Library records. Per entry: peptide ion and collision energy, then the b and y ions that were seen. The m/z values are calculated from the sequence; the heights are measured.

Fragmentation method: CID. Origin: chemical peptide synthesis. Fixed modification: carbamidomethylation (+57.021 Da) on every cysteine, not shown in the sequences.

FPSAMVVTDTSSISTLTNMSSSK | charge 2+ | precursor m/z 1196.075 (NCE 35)
1. 403.198	20 b4
2. 408.209	90 y4
3. 534.238	46 b5
4. 539.249	55 y5
5. 633.307	260 b6
6. 653.292	87 y6
7. 732.375	140 b7
8. 754.340	397 y7
9. 833.423	177 b8
10. 867.424	231 y8
11. 948.450	293 b9
12. 968.472	300 y9
13. 1049.497	113 b10
14. 1055.504	999 y10
15. 1136.529	88 b11
16. 1168.588	394 y11
17. 1223.561	26 b12
18. 1255.620	434 y12
19. 1336.645	187 b13
20. 1342.652	448 y13
21. 1423.677	37 b14
22. 1443.700	485 y14
23. 1524.725	11 b15
24. 1558.726	244 y15
25. 1637.809	31 b16
26. 1659.774	810 y16
27. 1758.843	464 y17
28. 1852.900	15 b18
29. 1857.911	119 y18
30. 1988.952	77 y19

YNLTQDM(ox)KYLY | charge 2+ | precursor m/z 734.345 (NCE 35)
1. 278.114	96 b2
2. 295.165	79 y2
3. 367.183	5 y5++
4. 391.198	85 b3
5. 458.229	35 y3
6. 488.726	12 y7++
7. 492.245	59 b4
8. 505.734	37 b8++
9. 586.324	47 y4
10. 587.266	359 b9++
11. 595.792	30 y9++
12. 620.304	109 b5
13. 643.808	999 b10++
14. 652.813	20 y10++
15. 733.359	1 y5
16. 735.331	1 b6
17. 848.386	80 y6
18. 882.366	39 b7
19. 976.444	61 y7
20. 1010.461	83 b8
21. 1077.492	125 y8
22. 1173.525	248 b9
23. 1190.576	56 y9
24. 1286.609	90 b10
25. 1304.619	3 y10

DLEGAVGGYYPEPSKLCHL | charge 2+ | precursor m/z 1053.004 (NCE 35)
1. 358.161	8 b3
2. 415.182	16 b4
3. 429.191	55 y3
4. 486.219	83 b5
5. 542.276	48 y4
6. 585.288	61 b6
7. 622.311	19 y10++
8. 642.309	30 b7
9. 670.370	52 y5
10. 699.331	50 b8
11. 732.353	25 y12++
12. 757.403	24 y6
13. 760.864	68 y13++
14. 782.370	7 b15++
15. 810.398	160 y14++
16. 845.917	83 y15++
17. 854.455	587 y7
18. 862.394	143 b9
19. 874.427	375 y16++
20. 918.927	11 b17++
21. 938.949	183 y17++
22. 983.498	37 y8
23. 987.457	430 b18++
24. 995.491	561 y18++
25. 1025.457	178 b10
26. 1080.551	999 y9
27. 1122.510	10 b11
28. 1243.614	473 y10
29. 1251.553	63 b12
30. 1348.606	2 b13
31. 1406.677	106 y11
32. 1435.638	10 b14
33. 1463.699	158 y12
34. 1520.720	475 y13
35. 1563.733	12 b15
36. 1619.789	82 y14
37. 1676.817	60 b16
38. 1690.826	11 y15
39. 1747.847	18 y16
40. 1836.847	74 b17
41. 1876.890	3 y17
42. 1973.906	1 b18
43. 1989.974	1 y18

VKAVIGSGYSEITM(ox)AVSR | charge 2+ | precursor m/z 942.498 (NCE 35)
1. 262.151	3 y2
2. 299.208	45 b3
3. 361.219	21 y3
4. 398.276	75 b4
5. 432.257	61 y4
6. 438.253	13 b9++
7. 505.253	8 y9++
8. 511.360	163 b5
9. 546.290	6 b11++
10. 568.382	81 b6
11. 579.292	65 y5
12. 586.784	27 y10++
13. 615.295	35 y11++
14. 653.356	31 b13++
15. 655.414	143 b7
16. 680.340	234 y6
17. 687.322	23 y13++
18. 712.435	74 b8
19. 726.874	22 b14++
20. 743.864	47 y14++
21. 762.392	27 b15++
22. 793.398	186 y15++
23. 793.424	186 y7
24. 811.927	23 b16++
25. 855.443	45 b17++
26. 875.499	239 b9
27. 892.964	183 y17++
28. 922.466	207 y8
29. 962.531	102 b10
30. 1009.498	305 y9
31. 1091.573	91 b11
32. 1172.562	163 y10
33. 1204.657	180 b12
34. 1229.583	376 y11
35. 1305.705	78 b13
36. 1316.615	278 y12
37. 1373.637	999 y13
38. 1452.740	64 b14
39. 1486.721	475 y14
40. 1523.777	42 b15
41. 1585.789	98 y15
42. 1622.846	92 b16
43. 1656.826	172 y16
44. 1709.878	54 b17

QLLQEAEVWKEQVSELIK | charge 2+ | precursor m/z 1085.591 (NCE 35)
1. 355.234	60 b3
2. 373.281	99 y3
3. 483.293	37 b4
4. 502.324	92 y4
5. 537.314	23 y9++
6. 589.356	289 y5
7. 612.335	46 b5
8. 613.332	25 b10++
9. 630.353	14 y10++
10. 683.372	93 b6
11. 688.424	121 y6
12. 744.409	25 y12++
13. 779.927	117 y13++
14. 791.417	54 b13++
15. 812.415	130 b7
16. 816.483	229 y7
17. 844.449	105 y14++
18. 899.455	243 b15++
19. 908.478	202 y15++
20. 911.483	223 b8
21. 945.525	547 y8
22. 955.997	100 b16++
23. 965.020	500 y16++
24. 1012.539	203 b17++
25. 1021.562	175 y17++
26. 1073.620	376 y9
27. 1097.563	149 b9
28. 1225.658	33 b10
29. 1259.699	999 y10
30. 1354.700	82 b11
31. 1358.768	446 y11
32. 1482.759	49 b12
33. 1487.810	290 y12
34. 1558.848	280 y13
35. 1581.827	111 b13
36. 1668.859	29 b14
37. 1687.890	134 y14
38. 1797.902	42 b15
39. 1815.949	39 y15
40. 1910.986	26 b16
41. 1929.033	16 y16

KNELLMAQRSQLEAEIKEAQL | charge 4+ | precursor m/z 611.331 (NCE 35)
1. 243.140	10 b4++
2. 243.145	10 b2
3. 260.160	6 y2
4. 331.198	3 y3
5. 351.213	5 y6++
6. 362.203	1 b9+++
7. 365.202	3 b6++
8. 372.188	3 b3
9. 391.213	1 b10+++
10. 400.720	5 b7++
11. 433.899	3 b11+++
12. 451.253	9 y8++
13. 460.240	5 y4
14. 464.750	5 b8++
15. 471.594	16 b12+++
16. 485.272	4 b4
17. 505.611	8 y13+++
18. 514.608	38 b13+++
19. 515.774	15 y9++
20. 538.287	49 b14+++
21. 542.800	12 b9++
22. 548.297	5 y14+++
23. 572.316	17 y10++
24. 581.302	54 b15+++
25. 586.316	11 b10++
26. 588.335	32 y5
27. 598.356	16 b5
28. 615.656	1 y16+++
29. 618.996	14 b16+++
30. 636.346	3 y11++
31. 650.346	33 b11++
32. 653.351	4 y17+++
33. 661.695	7 b17+++
34. 679.862	2 y12++
35. 701.419	28 y6
36. 704.709	19 b18+++
37. 706.888	53 b12++
38. 728.388	88 b19+++
39. 729.396	57 b6
40. 734.060	58 y19+++
41. 771.409	999 b13++
42. 800.433	4 b7
43. 806.927	56 b14++
44. 821.942	5 y14++
45. 830.462	13 y7
46. 857.460	6 y15++
47. 871.449	78 b15++
48. 901.499	12 y8
49. 927.991	69 b16++
50. 928.492	69 b8
51. 979.522	2 y17++
52. 1030.542	2 y9
53. 1056.560	1 b18++
54. 1084.593	1 b9
55. 1092.078	1 b19++
56. 1100.586	1 y19++
57. 1143.626	1 y10
58. 1157.607	1 y20++
59. 1171.625	1 b10

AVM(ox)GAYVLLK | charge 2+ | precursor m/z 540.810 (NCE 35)
1. 171.113	42 b2
2. 260.197	28 y2
3. 318.148	138 b3
4. 318.210	138 y5++
5. 353.729	3 y6++
6. 373.281	47 y3
7. 375.170	19 b4
8. 382.239	8 y7++
9. 446.207	55 b5
10. 455.757	999 y8++
11. 472.349	33 y4
12. 505.291	71 y9++
13. 609.270	19 b6
14. 635.413	109 y5
15. 706.450	95 y6
16. 708.339	39 b7
17. 763.471	480 y7
18. 821.423	37 b8
19. 910.507	310 y8
20. 934.507	75 b9
21. 1009.575	1 y9

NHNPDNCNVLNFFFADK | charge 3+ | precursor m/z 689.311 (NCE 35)
1. 252.109	30 b2
2. 262.140	41 y2
3. 314.160	7 y5++
4. 333.177	76 y3
5. 346.641	5 b6++
6. 366.152	26 b3
7. 387.695	25 y6++
8. 426.656	24 b7++
9. 444.716	35 y7++
10. 463.205	13 b4
11. 480.245	250 y4
12. 483.678	196 b8++
13. 501.258	191 y8++
14. 533.212	892 b9++
15. 550.792	64 y9++
16. 578.232	40 b5
17. 589.754	317 b10++
18. 607.814	35 y10++
19. 627.314	295 y5
20. 646.775	165 b11++
21. 692.275	16 b6
22. 720.310	154 b12++
23. 744.851	47 y12++
24. 774.382	361 y6
25. 793.844	238 b13++
26. 850.891	39 y14++
27. 852.305	66 b7
28. 888.425	702 y7
29. 902.897	235 b15++
30. 907.912	37 y15++
31. 960.410	76 b16++
32. 966.348	68 b8
33. 976.441	22 y16++
34. 1001.509	999 y8
35. 1065.417	136 b9
36. 1100.578	54 y9
37. 1178.501	23 b10
38. 1214.620	33 y10
39. 1292.544	5 b11
40. 1374.651	3 y11
41. 1439.612	2 b12

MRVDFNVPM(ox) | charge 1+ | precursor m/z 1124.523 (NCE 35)
1. 362.174	23 y3
2. 387.217	34 b3
3. 476.217	47 y4
4. 502.244	999 b4
5. 623.286	3 y5
6. 649.313	153 b5
7. 738.313	4 y6
8. 763.356	331 b6
9. 837.381	6 y7
10. 862.424	826 b7
11. 959.477	342 b8
12. 993.482	11 y8

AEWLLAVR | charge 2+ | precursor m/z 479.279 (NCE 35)
1. 201.087	361 b2
2. 229.658	1 y4++
3. 274.187	9 y2
4. 345.224	642 y3
5. 387.166	399 b3
6. 443.761	27 y7++
7. 458.309	840 y4
8. 500.250	434 b4
9. 571.393	501 y5
10. 613.334	450 b5
11. 684.372	236 b6
12. 757.472	999 y6
13. 783.440	179 b7
14. 886.515	3 y7

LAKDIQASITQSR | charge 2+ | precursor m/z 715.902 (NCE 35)
1. 262.151	38 y2
2. 313.223	36 b3
3. 335.200	1 b6++
4. 390.210	59 y3
5. 414.235	8 b8++
6. 428.250	214 b4
7. 491.257	282 y4
8. 502.280	4 y9++
9. 521.301	11 b10++
10. 541.334	268 b5
11. 585.330	14 b11++
12. 604.341	131 y5
13. 623.841	999 y11++
14. 628.846	16 b12++
15. 659.360	222 y12++
16. 669.393	172 b6
17. 691.373	471 y6
18. 740.430	157 b7
19. 762.410	576 y7
20. 827.462	58 b8
21. 890.469	755 y8
22. 940.546	161 b9
23. 1003.553	390 y9
24. 1041.594	33 b10
25. 1118.580	508 y10
26. 1169.652	42 b11
27. 1246.675	33 y11
28. 1256.684	31 b12
29. 1317.712	1 y12